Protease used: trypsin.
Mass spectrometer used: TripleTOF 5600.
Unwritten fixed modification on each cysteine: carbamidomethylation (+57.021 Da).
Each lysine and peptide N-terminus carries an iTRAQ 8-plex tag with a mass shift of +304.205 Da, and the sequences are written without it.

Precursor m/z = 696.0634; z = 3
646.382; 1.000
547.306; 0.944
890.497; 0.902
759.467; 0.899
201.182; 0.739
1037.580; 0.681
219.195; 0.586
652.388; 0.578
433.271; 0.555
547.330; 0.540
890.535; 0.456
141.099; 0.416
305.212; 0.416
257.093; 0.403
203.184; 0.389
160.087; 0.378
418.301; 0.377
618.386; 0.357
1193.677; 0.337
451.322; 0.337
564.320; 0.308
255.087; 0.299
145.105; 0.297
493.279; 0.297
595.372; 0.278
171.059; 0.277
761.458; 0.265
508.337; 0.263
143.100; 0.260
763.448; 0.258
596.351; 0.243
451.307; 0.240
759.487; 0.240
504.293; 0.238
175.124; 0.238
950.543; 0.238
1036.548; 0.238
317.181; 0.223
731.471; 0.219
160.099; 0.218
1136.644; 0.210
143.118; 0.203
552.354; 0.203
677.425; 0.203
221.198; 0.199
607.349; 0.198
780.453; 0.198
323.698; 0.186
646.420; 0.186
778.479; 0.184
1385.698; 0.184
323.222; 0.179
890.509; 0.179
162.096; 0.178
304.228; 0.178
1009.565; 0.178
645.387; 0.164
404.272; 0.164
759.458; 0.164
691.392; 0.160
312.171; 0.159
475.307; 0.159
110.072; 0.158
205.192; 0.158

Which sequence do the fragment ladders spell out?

With m/z 696.0634 and charge 3+, the precursor has a neutral mass of 2085.168 Da.

Stepping through the y ions from the C-terminus, beginning from water plus a proton (19.018):
y1 451.322: +432.304 = K(+304.21)
y2 508.337: +57.015 = G
y3 595.372: +87.035 = S
y4 652.388: +57.016 = G
y5 780.453: +128.065 = Q
y7 950.543: +170.090 = a gap that may be A + V, or G + L/I (this step gives no order)
The whole peptide (MH+) lies 1135.63 above the last y ion, matching a stretch of undetermined residues

The b ions, taken from the N-terminus, build up from a proton (1.007):
b1 433.271: +432.264 = Q with the terminal +304.21
b2 547.306: +114.035 = N
b3 646.382: +99.076 = V
b4 759.467: +113.085 = L/I
b5 890.509: +131.042 = M
b6 1037.580: +147.071 = F
b7 1136.644: +99.064 = V
b8 1193.677: +57.033 = G

From b 1193.677, y 780.453 and the neutral mass: 113.05 = L/I

The sequence assigned to this spectrum is QNVIMFVGLQGSGK, and its computed mass is 2085.187 Da. These steps cannot tell L from I.

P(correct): 99%
Interpreted peaks:
  305.21 cleaved tag
  433.27 b(1)
  451.32 y(1)
  508.34 y(2)
  547.31 b(2)
  595.37 y(3)
  618.39 a(3)
  646.38 b(3)
  652.39 y(4)
  731.47 a(4)
  759.47 b(4)
  780.45 y(5)
  890.51 b(5)
  950.54 y(7)
  1037.58 b(6)
  1136.64 b(7)
  1193.68 b(8)